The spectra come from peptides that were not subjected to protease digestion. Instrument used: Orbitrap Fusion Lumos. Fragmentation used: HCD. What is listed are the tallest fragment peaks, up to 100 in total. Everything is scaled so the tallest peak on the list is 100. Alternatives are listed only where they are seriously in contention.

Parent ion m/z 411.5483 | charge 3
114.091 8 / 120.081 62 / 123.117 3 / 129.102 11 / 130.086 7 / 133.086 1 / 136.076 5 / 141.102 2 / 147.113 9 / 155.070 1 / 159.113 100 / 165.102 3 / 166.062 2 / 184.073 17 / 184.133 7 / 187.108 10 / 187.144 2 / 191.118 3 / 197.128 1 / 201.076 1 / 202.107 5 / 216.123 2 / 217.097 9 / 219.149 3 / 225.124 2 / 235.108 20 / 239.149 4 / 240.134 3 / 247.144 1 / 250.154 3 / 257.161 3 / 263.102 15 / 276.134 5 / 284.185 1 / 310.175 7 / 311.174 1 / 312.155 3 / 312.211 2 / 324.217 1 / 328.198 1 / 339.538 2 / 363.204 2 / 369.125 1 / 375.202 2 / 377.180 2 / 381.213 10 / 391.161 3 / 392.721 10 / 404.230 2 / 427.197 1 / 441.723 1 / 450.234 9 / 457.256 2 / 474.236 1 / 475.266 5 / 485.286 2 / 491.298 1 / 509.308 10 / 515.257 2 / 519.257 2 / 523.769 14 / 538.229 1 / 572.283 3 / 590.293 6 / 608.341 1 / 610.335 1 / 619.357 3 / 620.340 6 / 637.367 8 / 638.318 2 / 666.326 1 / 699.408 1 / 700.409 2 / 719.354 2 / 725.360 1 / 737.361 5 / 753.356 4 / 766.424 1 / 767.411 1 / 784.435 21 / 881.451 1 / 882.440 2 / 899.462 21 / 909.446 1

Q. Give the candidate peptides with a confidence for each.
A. SVFDFQKAYK (99%)

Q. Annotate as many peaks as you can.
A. 147.113 (y1 +K), 310.175 (y2 +Y), 381.213 (y3 +A), 509.308 (y4 +K), 637.367 (y5 +Q), 784.435 (y6 +F), 392.721 (y6²⁺), 899.462 (y7 +D), 450.234 (y7²⁺), 523.769 (y8²⁺ +F), 187.108 (b2 +SV), 129.102 (y1-H2O), 130.086 (y1-NH3), 363.204 (y3-H2O), 491.298 (y4-H2O), 620.340 (y5-NH3), 767.411 (y6-NH3), 881.451 (y7-H2O), 882.440 (y7-NH3), 441.723 (y7-NH3²⁺), 515.257 (y8-NH3²⁺), 159.113 (a2), 219.149 (int(VF-CO)), 235.108 (int(AY)), 247.144 (int(VF)), 257.161 (int(QK)), 263.102 (int(FD)), 276.134 (int(FQ)), 328.198 (int(QKA)), 391.161 (int(DFQ)), 404.230 (int(FQK)), 475.266 (int(FQKA)), 519.257 (int(DFQK)), 538.229 (int(FDFQ)), 120.081 (immonium F), 136.076 (immonium Y)